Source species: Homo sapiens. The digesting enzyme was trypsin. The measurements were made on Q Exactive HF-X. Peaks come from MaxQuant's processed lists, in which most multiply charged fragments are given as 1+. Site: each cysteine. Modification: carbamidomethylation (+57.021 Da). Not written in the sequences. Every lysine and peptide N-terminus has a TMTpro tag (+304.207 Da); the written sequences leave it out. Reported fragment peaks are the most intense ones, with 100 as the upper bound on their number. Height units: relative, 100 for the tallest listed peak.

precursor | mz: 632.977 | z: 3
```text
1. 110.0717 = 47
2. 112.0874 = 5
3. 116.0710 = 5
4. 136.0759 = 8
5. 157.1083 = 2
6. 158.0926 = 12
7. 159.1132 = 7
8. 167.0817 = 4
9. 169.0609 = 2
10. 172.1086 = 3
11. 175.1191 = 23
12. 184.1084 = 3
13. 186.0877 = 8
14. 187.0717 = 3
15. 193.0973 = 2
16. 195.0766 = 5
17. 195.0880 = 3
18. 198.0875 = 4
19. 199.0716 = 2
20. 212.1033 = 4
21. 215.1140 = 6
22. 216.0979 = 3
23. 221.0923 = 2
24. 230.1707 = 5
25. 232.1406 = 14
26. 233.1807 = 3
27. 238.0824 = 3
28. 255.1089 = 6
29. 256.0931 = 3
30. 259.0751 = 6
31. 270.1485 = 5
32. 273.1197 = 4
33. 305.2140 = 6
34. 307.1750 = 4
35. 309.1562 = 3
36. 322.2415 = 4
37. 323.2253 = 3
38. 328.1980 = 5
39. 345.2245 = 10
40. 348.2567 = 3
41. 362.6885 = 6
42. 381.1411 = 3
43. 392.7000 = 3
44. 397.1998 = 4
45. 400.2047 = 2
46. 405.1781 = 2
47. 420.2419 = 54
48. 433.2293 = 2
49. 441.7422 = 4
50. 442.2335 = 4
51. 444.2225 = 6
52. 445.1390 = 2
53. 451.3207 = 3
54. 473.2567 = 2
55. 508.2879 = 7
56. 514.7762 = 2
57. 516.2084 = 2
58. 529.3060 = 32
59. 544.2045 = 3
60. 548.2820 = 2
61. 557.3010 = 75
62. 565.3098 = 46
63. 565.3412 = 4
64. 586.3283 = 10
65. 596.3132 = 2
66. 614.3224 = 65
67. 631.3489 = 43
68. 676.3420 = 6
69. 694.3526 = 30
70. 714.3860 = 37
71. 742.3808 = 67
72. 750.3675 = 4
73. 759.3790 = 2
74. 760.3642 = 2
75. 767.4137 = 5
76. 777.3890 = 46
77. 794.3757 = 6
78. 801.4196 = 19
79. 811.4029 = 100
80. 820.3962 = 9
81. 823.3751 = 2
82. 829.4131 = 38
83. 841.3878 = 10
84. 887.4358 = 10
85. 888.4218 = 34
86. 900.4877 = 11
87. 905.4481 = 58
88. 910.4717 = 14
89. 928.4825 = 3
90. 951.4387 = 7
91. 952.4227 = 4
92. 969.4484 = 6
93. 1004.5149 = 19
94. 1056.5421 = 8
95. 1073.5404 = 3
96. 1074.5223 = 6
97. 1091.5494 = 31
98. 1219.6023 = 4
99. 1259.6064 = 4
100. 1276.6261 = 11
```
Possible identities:
1. DHGQSVQM[Oxidation]EGYLGR	almost certain
PTMs: oxidation on M8; Molecular formula: C73[13C]7H126N22[15N]2O27S; Matched intensity: 80%; Backbone bonds with an ion: 13 of 13; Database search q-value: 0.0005; Precursor neutral mass: 1895.909 Da; Order not fixed by the main ion series: none
Fragment ions:
- imm(H), 110.0717
- imm(R-NH3), 112.0874
- imm(Y), 136.0759
- y1-H2O, 157.1083
- y1-NH3, 158.0926
- internal EG-H2O, 169.0609
- y1, 175.1191
- internal GQ, 186.0877
- internal EG, 187.0717
- internal GY-CO, 193.0973
- internal HG, 195.0880
- internal QS-H2O, 198.0875
- y2-NH3, 215.1140
- internal QS, 216.0979
- internal GY, 221.0923
- y2, 232.1406
- internal GQS-H2O, 255.1089
- b2-H2O^2, 270.1485
- internal GQS, 273.1197
- tag ion, 305.2140
- y3-NH3, 328.1980
- y3, 345.2245
- b4-H2O^2, 362.6885
- b1, 420.2419
- y4, 508.2879
- a2, 529.3060
- y5-NH3, 548.2820
- b2, 557.3010
- y5, 565.3098
- a3, 586.3283
- b3-H2O, 596.3132
- b3, 614.3224
- y6-H2O, 676.3420
- y6, 694.3526
- a4, 714.3860
- b4, 742.3808
- y7-CH4SO, 777.3890
- a5, 801.4196
- b5-H2O, 811.4029
- y7-H2O, 823.3751
- b5, 829.4131
- y7, 841.3878
- a6, 900.4877
- y8-CH4SO, 905.4481
- b6-H2O, 910.4717
- b6, 928.4825
- y8-H2O, 951.4387
- y8-NH3, 952.4227
- y8, 969.4484
- y9-CH4SO, 1004.5149
- b7, 1056.5421
- y10-CH4SO, 1091.5494
- y11-CH4SO, 1219.6023
- y12-CH4SO, 1276.6261